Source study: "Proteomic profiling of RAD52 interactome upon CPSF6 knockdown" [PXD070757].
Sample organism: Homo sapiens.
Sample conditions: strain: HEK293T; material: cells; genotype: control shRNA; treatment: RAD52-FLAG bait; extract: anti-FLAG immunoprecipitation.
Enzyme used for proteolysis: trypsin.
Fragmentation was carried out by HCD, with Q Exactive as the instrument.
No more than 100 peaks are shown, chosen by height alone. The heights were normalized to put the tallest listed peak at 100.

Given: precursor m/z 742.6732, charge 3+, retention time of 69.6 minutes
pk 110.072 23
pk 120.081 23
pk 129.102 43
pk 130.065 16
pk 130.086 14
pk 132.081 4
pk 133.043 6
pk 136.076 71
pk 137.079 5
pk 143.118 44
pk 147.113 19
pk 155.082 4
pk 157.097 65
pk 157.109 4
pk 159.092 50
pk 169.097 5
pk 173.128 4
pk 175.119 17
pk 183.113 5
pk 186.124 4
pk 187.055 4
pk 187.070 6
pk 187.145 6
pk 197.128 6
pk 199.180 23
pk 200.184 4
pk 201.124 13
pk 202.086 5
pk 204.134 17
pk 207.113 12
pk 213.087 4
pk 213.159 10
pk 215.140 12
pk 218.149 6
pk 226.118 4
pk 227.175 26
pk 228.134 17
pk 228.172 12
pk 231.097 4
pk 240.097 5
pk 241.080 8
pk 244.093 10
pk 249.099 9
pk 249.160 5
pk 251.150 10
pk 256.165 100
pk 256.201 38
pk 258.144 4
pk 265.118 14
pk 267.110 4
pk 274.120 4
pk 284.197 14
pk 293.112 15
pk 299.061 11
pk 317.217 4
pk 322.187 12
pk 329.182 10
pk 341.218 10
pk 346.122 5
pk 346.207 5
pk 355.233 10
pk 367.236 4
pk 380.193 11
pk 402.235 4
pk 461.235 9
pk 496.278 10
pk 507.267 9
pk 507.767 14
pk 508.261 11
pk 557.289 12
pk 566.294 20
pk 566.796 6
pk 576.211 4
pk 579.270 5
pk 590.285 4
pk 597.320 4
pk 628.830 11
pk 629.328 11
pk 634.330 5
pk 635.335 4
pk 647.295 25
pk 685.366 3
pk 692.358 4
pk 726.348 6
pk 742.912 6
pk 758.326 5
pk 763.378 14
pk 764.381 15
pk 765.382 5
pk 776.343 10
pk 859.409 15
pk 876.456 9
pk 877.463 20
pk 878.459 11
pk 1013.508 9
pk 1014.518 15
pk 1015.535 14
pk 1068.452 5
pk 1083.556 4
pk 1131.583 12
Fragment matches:
| m/z | ion |
|---|---|
| 147.113 | y(1) |
| 218.149 | y(2) |
| 346.207 | y(3) |
| 461.235 | y(4) |
| 590.285 | y(5) |
| 647.295 | y(6) |
| 776.343 | y(7) |
| 1068.452 | y(9) |
| 284.197 | b(2) |
| 859.409 | b(7) |
| 129.102 | y(1)-H2O |
| 130.086 | y(1)-NH3 |
| 201.124 | y(2)-NH3 |
| 329.182 | y(3)-NH3 |
| 758.326 | y(7)-H2O |
| 367.236 | b(3)-H2O |
| 496.278 | b(4)-H2O |
| 597.320 | b(5)-H2O |
| 143.118 | a(1) |
| 256.201 | a(2) |
| 346.122 | int. TED |
| 136.076 | immonium Y |
| 159.092 | immonium W |
| 137.079 | immonium Y isotope |
Interpretation: (+57.02)-LLTETEDWLYEEGEDQAK
Est. probability: 75%